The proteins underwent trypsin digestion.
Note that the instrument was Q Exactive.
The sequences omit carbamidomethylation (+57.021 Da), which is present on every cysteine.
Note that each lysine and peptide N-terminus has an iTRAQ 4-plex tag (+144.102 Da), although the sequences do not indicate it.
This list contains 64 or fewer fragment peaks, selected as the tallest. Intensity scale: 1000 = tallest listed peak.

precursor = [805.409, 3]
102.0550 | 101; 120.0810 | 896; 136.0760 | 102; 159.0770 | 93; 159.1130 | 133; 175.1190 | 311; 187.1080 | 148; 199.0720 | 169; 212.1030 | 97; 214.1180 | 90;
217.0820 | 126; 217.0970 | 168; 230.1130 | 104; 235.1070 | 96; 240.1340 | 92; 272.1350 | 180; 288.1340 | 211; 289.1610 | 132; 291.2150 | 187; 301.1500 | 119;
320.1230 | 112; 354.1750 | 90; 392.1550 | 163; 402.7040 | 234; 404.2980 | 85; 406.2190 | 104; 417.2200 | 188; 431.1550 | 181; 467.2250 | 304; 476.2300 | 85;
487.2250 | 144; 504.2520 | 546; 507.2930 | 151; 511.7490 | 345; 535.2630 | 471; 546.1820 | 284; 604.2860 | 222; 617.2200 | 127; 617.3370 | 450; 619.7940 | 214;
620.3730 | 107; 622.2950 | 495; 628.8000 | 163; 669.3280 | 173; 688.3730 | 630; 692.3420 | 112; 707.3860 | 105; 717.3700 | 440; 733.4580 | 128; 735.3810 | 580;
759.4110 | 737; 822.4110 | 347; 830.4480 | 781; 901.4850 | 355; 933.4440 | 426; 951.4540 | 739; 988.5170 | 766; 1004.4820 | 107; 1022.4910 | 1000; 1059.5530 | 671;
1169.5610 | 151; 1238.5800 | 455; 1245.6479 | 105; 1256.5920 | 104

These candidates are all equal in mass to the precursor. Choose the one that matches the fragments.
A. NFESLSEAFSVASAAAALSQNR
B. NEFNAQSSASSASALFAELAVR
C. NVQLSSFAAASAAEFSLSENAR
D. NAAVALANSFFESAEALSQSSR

A, namely NFESLSEAFSVASAAAALSQNR. Match counts for b and y ions: 21 for A, 2 for B, 1 for C and 1 for D.

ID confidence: 99%
What each peak is:
102.0550  imm(E)
120.0810  imm(F)
159.0770  internal AS
159.1130  internal SV-CO
175.1190  y1
187.1080  internal SV
199.0720  internal ES-H2O
212.1030  internal ASA-H2O
214.1180  internal AAA
217.0820  internal ES
217.0970  internal FS-H2O
230.1130  internal ASA
235.1070  internal FS
272.1350  y2-NH3
289.1610  y2
301.1500  internal ASAA
406.2190  b2
417.2200  y3
487.2250  y4-NH3
504.2520  y4
535.2630  b3
604.2860  b4-H2O
617.3370  y5
622.2950  b4
688.3730  y6
707.3860  a5
717.3700  b5-H2O
735.3810  b5
759.4110  y7
822.4110  b6
830.4480  y8
901.4850  y9
933.4440  b7-H2O
951.4540  b7
988.5170  y10
1004.4820  b8-H2O
1022.4910  b8
1059.5530  y11
1169.5610  b9
1238.5800  b10-H2O
1245.6479  y13
1256.5920  b10